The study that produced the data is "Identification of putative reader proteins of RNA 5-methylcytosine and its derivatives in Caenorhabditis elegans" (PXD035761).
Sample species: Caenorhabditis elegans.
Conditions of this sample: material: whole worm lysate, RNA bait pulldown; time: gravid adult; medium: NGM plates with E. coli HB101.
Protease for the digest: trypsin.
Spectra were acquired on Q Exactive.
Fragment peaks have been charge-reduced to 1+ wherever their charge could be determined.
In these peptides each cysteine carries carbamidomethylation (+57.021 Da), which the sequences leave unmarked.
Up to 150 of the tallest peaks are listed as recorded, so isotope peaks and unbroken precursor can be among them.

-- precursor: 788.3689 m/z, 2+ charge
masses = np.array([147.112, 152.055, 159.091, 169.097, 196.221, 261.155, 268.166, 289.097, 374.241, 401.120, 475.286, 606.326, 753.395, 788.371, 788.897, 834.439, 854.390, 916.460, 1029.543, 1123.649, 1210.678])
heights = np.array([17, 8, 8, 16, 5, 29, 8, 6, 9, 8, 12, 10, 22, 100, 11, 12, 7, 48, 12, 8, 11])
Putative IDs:
1) GGGSCQIYFMTLNK	near certain
Elemental formula: C68H106N18O21S2
Mass error: +0.7 ppm
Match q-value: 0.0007
From protein: Serine/threonine-protein kinase mig-15 (mig-15, Q23356)
Species: Caenorhabditis elegans
Observed mass: 1574.723 Da
Peak labels: y1 = 147.112; y2 = 261.155; y3 = 374.241; y4 = 475.286; y5 = 606.326; y6 = 753.395; y7 = 916.460; y8 = 1029.543; b5-H2O = 401.120; prec++ = 788.371; internal CQ = 289.097